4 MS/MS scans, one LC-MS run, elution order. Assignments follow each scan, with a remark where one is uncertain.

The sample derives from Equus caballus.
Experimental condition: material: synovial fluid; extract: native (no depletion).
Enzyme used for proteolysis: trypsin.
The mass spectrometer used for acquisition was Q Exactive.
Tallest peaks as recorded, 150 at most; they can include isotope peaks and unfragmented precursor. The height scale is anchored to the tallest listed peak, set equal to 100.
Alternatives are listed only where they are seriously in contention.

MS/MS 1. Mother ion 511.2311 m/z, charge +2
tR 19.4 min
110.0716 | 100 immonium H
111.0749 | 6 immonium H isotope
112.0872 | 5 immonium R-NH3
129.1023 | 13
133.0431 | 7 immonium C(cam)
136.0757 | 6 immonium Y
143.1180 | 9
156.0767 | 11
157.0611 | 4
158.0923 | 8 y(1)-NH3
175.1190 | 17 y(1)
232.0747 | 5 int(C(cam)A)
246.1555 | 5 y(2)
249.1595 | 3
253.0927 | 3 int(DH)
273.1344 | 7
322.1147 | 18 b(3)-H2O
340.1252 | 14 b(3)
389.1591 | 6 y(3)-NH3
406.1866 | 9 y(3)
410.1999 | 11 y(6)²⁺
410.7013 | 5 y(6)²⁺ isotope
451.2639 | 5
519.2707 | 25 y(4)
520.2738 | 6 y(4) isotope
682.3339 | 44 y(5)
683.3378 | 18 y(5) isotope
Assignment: SDHYIC(cam)AR, 99%
Mods: carbamidomethylation on C6
Error: +2.9 ppm
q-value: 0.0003
Protein's organism: Equus caballus
Order not fixed by the main ion series: S1-D2

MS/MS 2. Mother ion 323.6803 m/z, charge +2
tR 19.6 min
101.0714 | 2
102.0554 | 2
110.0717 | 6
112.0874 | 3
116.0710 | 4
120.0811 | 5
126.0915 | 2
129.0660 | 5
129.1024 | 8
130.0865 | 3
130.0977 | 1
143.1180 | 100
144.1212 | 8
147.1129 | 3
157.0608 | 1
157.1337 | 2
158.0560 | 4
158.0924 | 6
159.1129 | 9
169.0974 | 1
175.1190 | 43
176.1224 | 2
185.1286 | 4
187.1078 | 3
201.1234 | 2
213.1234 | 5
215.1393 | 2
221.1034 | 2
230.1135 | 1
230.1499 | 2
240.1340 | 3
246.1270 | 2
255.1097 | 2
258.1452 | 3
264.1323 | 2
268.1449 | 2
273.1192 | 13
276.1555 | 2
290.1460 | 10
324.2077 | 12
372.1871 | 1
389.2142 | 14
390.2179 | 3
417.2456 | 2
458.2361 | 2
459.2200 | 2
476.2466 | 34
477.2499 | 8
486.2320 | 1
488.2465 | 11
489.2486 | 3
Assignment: unassigned

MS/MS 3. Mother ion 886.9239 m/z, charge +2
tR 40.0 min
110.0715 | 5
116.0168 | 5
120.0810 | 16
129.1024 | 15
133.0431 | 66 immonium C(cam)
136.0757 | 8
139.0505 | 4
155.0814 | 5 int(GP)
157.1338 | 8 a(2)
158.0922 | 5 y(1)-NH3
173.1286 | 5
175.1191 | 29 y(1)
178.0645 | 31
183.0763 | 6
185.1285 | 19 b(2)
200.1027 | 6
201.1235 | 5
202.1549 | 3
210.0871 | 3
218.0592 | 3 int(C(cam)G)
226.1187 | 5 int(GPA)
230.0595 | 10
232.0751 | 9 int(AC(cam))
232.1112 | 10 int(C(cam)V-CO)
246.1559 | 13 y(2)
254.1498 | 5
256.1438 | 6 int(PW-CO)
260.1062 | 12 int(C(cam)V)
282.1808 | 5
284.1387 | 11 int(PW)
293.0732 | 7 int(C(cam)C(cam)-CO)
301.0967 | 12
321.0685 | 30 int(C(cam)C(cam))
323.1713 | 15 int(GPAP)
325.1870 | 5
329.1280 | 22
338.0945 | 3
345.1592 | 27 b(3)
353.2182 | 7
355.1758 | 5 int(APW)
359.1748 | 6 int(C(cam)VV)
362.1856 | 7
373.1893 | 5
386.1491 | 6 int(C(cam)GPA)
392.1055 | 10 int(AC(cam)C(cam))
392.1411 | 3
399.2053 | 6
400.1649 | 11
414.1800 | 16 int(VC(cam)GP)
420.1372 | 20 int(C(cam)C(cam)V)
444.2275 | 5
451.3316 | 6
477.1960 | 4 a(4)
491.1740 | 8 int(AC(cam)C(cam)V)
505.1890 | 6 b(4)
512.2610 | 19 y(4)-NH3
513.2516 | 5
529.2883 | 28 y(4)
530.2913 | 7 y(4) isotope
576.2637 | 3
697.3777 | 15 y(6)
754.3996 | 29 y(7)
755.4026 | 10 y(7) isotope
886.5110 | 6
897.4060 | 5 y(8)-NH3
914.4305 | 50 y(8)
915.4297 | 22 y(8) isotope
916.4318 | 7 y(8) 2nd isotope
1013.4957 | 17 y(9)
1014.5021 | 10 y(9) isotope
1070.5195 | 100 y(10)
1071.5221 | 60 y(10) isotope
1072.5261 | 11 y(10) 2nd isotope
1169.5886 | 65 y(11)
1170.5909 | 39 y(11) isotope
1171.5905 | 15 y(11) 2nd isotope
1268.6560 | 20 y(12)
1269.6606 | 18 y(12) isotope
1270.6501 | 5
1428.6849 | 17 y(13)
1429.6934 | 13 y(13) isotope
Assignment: LAC(cam)C(cam)VVGVC(cam)GPAPWAR, 99%
Mods: carbamidomethylation on C3, carbamidomethylation on C4 and carbamidomethylation on C9
Error: +0.7 ppm
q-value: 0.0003
Protein's organism: Equus caballus
Order not fixed by the main ion series: L1-A2, P11-A12, P13-W14

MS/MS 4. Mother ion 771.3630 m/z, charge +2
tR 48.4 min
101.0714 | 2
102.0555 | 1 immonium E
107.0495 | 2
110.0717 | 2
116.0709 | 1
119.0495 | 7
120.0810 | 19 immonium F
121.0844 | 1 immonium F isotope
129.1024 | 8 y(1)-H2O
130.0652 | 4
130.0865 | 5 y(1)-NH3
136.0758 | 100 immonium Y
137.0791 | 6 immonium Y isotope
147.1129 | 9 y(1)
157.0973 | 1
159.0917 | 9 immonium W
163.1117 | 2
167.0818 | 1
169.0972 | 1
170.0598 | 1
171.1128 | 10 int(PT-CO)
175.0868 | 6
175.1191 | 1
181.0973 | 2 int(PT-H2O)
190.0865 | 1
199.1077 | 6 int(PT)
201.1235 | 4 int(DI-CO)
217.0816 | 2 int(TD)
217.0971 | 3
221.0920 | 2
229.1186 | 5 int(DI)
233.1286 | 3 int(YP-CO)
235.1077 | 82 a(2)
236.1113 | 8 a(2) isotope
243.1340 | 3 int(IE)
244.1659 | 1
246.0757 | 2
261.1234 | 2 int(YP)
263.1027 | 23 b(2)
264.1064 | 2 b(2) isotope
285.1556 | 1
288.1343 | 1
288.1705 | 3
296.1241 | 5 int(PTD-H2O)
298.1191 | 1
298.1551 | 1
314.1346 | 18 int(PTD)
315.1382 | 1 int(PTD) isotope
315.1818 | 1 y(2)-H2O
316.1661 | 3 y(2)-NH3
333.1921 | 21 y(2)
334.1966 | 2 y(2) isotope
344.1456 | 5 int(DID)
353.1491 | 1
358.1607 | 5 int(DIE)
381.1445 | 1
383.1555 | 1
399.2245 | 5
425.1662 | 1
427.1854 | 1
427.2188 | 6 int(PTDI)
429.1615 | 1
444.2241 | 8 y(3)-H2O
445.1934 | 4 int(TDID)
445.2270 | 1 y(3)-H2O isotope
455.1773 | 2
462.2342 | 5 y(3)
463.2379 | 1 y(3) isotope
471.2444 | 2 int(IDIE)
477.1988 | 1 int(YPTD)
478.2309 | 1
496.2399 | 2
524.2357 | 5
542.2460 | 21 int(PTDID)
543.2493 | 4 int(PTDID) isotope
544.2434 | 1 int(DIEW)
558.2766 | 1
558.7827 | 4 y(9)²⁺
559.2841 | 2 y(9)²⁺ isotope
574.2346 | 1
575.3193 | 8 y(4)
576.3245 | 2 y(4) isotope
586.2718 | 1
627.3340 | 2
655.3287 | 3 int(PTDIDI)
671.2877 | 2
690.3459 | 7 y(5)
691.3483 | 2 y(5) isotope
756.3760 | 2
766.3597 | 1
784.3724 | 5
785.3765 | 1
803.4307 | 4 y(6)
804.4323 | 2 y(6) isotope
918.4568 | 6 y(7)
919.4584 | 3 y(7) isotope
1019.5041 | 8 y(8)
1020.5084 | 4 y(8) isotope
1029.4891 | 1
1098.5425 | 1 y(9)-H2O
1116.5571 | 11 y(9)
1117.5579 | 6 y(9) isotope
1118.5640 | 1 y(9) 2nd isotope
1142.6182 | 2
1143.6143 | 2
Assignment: DFYPTDIDIEWK, 99%
Mods: none
Error: +1.9 ppm
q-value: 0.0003
Order not fixed by the main ion series: D1-F2